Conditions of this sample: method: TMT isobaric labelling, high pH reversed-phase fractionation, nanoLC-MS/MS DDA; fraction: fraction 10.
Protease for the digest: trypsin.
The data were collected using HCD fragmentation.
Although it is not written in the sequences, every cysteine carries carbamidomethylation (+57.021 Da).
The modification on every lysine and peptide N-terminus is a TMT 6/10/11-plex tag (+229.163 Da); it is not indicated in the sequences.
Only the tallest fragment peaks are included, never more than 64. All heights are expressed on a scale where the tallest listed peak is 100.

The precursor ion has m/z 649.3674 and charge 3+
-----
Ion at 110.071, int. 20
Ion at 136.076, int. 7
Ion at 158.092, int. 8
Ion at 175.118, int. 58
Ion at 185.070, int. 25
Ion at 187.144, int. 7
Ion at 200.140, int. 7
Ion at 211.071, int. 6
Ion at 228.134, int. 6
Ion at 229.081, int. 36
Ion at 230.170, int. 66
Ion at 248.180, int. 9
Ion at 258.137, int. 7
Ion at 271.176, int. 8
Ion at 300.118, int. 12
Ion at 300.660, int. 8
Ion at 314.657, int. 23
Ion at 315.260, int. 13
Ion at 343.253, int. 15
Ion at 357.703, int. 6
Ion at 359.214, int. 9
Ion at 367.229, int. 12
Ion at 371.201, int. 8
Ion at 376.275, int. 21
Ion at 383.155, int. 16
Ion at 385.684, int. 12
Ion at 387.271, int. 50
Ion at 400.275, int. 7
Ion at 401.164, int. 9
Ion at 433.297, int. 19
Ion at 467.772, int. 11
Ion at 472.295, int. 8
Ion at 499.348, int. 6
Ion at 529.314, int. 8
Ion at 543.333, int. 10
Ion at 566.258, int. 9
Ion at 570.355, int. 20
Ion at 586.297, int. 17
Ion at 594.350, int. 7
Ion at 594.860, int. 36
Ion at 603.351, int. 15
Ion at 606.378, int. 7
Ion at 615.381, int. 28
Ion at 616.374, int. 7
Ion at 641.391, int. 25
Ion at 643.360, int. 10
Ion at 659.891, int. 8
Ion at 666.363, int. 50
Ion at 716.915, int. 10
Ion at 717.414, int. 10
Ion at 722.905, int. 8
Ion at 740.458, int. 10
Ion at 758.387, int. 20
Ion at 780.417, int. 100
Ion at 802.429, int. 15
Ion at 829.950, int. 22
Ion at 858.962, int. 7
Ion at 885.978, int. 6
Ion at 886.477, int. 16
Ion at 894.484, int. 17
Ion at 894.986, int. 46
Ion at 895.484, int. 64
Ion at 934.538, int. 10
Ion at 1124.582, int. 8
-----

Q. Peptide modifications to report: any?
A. The answer is no.

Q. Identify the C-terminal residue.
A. R (arginine).

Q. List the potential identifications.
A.
1. LGENDKTDLDVIR, probability 0.99

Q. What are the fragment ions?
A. [(158.092, "y1-NH3"), (175.118, "y1"), (230.170, "tag ion"), (271.176, "y2-NH3"), (315.260, "a1"), (343.253, "b1"), (387.271, "y3"), (400.275, "b2"), (529.314, "b3"), (594.860, "y8^2+"), (615.381, "y5"), (643.360, "b4"), (666.363, "b8^2+"), (722.905, "b9^2+"), (758.387, "b5"), (780.417, "b10^2+"), (802.429, "y12^2+"), (829.950, "b11^2+")]

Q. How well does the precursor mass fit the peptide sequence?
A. Expected m/z 649.3701; deviation -4.2 ppm.

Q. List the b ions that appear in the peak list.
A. b1, b2, b3, b4, b5, b8, b9, b10 and b11.

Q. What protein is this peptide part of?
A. Protein FRA10AC1 (FRA10AC1, Q70Z53, Homo sapiens), residues 98 to 110 (other genes whose proteins hold it: 1).